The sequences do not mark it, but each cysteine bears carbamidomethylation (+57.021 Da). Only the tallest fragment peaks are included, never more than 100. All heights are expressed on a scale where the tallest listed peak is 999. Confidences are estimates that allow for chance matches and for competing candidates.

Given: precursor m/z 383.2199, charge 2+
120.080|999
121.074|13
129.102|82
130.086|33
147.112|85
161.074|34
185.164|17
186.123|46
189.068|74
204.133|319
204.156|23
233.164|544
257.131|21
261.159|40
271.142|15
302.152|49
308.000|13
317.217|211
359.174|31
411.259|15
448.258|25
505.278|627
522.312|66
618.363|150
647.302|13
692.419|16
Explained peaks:
147.112: y1 +K
204.133: y2 +G
317.217: y3 +L
448.258: y4 +M
505.278: y5 +G
618.363: y6 +I
261.159: b2 +FI
129.102: y1-H2O
130.086: y1-NH3
186.123: y2-H2O
233.164: a2
161.074: int. GM-CO
189.068: int. GM
302.152: int. IGM
359.174: int. GMLG
120.080: imm F
Ranked matches: {"FIGMLGK": 0.99}
Elemental formula: C36H60N8O8S
Explained intensity: 94%
Bond coverage: 6 of 6
From protein: Glycolipid transfer protein domain-containing protein (tag-296, A0A3P6NP42)
Position in protein: 59-65
Neutral mass: 764.425 Da

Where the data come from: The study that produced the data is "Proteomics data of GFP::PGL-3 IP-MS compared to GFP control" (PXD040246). Source species: Caenorhabditis elegans. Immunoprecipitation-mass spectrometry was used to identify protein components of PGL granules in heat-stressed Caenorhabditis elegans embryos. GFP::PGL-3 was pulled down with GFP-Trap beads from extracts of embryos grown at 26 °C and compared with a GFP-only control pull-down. Recorded for this sample: material: embryos; treatment: heat stress (26 °C); extract: GFP-Trap immunoprecipitation. enzyme=trypsin. MS2 spectra: HCD, acquired on Orbitrap Exploris 480.